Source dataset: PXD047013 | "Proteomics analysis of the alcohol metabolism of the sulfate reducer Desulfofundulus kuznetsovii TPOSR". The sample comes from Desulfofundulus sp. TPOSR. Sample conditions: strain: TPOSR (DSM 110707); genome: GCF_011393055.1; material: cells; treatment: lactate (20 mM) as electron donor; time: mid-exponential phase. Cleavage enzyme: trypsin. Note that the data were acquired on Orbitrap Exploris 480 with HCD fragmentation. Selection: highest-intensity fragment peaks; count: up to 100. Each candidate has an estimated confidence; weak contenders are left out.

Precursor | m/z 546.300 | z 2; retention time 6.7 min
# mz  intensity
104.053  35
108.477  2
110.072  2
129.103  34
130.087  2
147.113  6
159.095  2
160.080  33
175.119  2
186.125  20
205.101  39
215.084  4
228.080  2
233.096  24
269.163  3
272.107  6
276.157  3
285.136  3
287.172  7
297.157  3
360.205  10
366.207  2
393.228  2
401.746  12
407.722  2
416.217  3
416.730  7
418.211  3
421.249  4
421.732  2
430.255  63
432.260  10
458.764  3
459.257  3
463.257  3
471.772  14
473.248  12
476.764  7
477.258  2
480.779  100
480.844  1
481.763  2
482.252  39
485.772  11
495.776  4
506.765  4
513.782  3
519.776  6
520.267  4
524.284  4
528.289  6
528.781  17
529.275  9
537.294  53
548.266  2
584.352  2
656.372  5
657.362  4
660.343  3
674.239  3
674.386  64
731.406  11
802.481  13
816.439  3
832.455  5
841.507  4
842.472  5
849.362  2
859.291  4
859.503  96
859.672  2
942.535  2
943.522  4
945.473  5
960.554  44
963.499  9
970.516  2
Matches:
- MTGKEIREK 0.99
Calculated mass: 1090.5805 Da
Bonds covered: 7 of 8
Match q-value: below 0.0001
Neutral mass: 1090.585 Da
Peak assignments:
104.053  immonium M
129.103  y1-H2O
130.087  y1-NH3
147.113  y1
186.125  internal GK
205.101  a2
215.084  b2-H2O
233.096  b2
269.163  internal TGK-H2O
272.107  b3-H2O
276.157  y2
287.172  internal TGK
393.228  y6-NH3^2
401.746  y6^2
416.217  internal TGKE
418.211  b4
421.249  y7-H2O^2
430.255  y7^2
432.260  y3
471.772  y8-H2O^2
473.248  b8^2
480.779  y8^2
537.294  precursor-H2O^2
656.372  y5-H2O
657.362  y5-NH3
660.343  b6
674.386  y5
802.481  y6
816.439  b7
842.472  y7-NH3
859.503  y7
942.535  y8-H2O
943.522  y8-NH3
945.473  b8
960.554  y8